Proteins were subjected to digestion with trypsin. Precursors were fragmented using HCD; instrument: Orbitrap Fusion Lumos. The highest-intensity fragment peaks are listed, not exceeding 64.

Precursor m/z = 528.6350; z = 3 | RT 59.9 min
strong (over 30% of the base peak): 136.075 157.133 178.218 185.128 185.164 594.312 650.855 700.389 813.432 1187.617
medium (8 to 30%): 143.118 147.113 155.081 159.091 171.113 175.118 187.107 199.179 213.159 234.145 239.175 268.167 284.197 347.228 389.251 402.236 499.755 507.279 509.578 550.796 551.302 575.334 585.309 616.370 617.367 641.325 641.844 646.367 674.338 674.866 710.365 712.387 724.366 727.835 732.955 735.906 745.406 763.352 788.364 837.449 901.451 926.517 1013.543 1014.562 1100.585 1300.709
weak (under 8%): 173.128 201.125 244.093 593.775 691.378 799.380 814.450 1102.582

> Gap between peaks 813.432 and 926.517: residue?
The residue matching the gap of 113.085 is leucine or isoleucine (L/I), residue mass 113.084.

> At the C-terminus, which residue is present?
Lysine [K].

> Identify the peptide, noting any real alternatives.
LAVLSSSLTHWK(gg)K
Certainty: fairly confident, 95%

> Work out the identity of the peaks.
143.118	int. AV-CO
147.113	y1
157.133	a2
159.091	imm W
171.113	int. AV
173.128	int. LS-CO
185.128	b2
185.164	int. VL-CO
201.125	int. LS
213.159	int. VL
284.197	b3
389.251	y2
507.279	y7++
550.796	y8++
551.302	y8++ 13C
575.334	y3
585.309	y9-H2O++
594.312	y9++
641.844	y10-H2O++
650.855	y10++
691.378	y11-H2O++
700.389	y11++
712.387	y4
735.906	y12++
813.432	y5
926.517	y6
1013.543	y7
1100.585	y8
1187.617	y9
1300.709	y10